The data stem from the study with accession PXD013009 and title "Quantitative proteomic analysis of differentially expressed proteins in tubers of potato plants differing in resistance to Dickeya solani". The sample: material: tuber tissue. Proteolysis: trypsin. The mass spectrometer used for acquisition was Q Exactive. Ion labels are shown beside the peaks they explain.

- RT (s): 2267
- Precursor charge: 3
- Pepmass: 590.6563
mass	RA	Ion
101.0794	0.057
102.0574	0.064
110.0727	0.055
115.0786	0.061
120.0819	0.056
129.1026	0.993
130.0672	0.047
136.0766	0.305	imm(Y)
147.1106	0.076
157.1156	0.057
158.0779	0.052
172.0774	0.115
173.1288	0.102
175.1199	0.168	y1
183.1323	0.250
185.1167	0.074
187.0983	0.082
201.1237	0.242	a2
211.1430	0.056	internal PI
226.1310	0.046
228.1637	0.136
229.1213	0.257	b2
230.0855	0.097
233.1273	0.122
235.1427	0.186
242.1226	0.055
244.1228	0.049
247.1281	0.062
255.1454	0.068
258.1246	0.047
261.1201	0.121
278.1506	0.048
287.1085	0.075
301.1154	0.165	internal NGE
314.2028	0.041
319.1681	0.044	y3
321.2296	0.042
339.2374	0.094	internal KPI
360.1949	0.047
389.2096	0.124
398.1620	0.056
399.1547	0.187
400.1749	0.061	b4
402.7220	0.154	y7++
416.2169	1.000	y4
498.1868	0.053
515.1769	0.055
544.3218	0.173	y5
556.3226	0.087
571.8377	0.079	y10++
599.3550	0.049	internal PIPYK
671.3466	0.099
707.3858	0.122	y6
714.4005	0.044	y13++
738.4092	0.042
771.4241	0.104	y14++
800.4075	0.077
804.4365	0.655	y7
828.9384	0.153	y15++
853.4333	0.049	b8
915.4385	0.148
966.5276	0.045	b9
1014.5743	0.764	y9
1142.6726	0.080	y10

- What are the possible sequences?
  IDNGEVKPIPYKPGSR
Confidence: confident, 99%

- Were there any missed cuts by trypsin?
  No.